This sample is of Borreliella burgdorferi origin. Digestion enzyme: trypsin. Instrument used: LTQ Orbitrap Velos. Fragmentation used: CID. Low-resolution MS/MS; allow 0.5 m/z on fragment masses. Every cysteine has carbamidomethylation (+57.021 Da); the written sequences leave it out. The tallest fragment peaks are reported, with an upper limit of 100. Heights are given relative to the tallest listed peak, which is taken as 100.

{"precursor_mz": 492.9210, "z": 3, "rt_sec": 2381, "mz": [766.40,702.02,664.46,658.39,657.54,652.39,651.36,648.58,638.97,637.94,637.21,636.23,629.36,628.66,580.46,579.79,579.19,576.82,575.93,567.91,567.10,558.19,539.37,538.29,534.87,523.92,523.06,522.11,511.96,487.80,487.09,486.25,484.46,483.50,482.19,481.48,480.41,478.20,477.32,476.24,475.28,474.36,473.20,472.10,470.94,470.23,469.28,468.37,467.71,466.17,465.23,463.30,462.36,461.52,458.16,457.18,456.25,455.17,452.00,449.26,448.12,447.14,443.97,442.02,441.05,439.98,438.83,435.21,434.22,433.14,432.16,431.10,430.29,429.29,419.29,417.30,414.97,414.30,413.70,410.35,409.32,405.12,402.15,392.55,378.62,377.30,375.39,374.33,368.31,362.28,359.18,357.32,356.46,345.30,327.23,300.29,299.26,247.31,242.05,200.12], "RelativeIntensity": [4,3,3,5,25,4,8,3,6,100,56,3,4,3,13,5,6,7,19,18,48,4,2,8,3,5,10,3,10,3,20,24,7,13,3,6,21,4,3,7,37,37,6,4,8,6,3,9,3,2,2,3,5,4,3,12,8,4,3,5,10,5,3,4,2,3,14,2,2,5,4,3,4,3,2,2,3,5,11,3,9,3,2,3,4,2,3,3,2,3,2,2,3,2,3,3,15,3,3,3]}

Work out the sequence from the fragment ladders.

The precursor has m/z 492.9210 and charge 3+, which gives a neutral mass of 1475.741 Da.

The y ions, taken from the C-terminus, build up from water plus a proton (19.018):
y? 409.32: +390.30 = residues left unassigned
y? 538.29: +128.97 = E
y? 651.36: +113.07 = L/I
y? 766.40: +115.04 = D
From: last y ion; to: whole peptide (MH+); difference: 710.35 = residues left unassigned

b series | from N-terminus | start H+ (1.007):
b2 327.23: +326.22 = perhaps Y + Y
b3 455.17: +127.94 = K/Q

From b 455.17, y 766.40 and the neutral mass: 256.19 = perhaps K/Q + K/Q

Together the steps give <326.22>(K/Q)<256.19>DLE<390.30>, with each open stretch written as its mass. L = Leu or Ile.

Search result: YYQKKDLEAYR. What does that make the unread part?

326.22 = YY (calculated 326.127)
256.19 = KK (calculated 256.190)
390.30 = AYR (calculated 390.202)
Its calculated mass is 1475.741 Da, and the precursor gives 1475.741.

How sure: secure
Peak identities: a2 or y7^3 = 299.26 | b2 = 327.23 | y3 = 409.32 | y3 13C = 410.35 | b6^2 = 413.70 | y10^3 or y7-H2O^2 = 438.83 | y7^2 = 448.12 | b3 = 455.17 | y8^2 = 511.96 | y4 = 538.29 | y4 13C = 539.37 | y9^2 = 575.93 | y5 = 651.36 | y5 13C = 652.39 | y10^2 = 657.54 | y6 = 766.40